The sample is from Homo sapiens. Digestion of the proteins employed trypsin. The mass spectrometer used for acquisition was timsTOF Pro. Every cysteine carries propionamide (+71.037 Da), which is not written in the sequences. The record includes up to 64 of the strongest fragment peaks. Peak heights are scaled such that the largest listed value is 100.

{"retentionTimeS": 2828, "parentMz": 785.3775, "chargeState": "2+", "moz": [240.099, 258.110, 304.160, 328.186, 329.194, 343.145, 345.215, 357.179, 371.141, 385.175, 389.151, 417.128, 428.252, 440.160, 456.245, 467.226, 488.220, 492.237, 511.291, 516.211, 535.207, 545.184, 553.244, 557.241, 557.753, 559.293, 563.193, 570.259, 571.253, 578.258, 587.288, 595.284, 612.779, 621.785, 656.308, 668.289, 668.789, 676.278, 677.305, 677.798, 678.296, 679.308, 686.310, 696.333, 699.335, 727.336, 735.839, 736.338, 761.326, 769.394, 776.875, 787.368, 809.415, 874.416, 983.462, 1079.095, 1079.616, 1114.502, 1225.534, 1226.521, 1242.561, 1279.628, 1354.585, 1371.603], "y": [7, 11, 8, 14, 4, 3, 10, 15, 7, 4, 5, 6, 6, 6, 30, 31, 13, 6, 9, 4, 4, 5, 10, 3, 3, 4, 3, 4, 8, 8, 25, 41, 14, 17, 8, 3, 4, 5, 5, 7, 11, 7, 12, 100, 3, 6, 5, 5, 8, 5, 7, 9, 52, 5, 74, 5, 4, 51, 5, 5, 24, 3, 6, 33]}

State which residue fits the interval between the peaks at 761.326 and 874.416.
Delta = 113.090; match: leucine or isoleucine (L/I) (residue mass 113.084).

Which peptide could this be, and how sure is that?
{"VVEQMCITQYER": "99%"}

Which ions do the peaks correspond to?
EQ-H2O internal at 240.099, EQ internal at 258.110, y2 at 304.160, b3 at 328.186, VEQ internal at 357.179, EQM-H2O internal at 371.141, EQM internal at 389.151, a4 at 428.252, b4 at 456.245, y3 at 467.226, VEQM internal at 488.220, y7++ at 492.237, y8++ at 557.753, a5 at 559.293, EQMC internal at 563.193, b5-NH3 at 570.259, y4-NH3 at 578.258, b5 at 587.288, y4 at 595.284, y9-H2O++ at 612.779, y9++ at 621.785, y10-H2O++ at 677.305, y10-NH3++ at 677.798, y5-NH3 at 679.308, y10++ at 686.310, y5 at 696.333, y11++ at 735.839, y11++ isotope at 736.338, b6 at 761.326, y6 at 809.415, b7 at 874.416, y7 at 983.462, y8 at 1114.502, y9-NH3 at 1225.534, y9 at 1242.561, y10-NH3 at 1354.585, y10 at 1371.603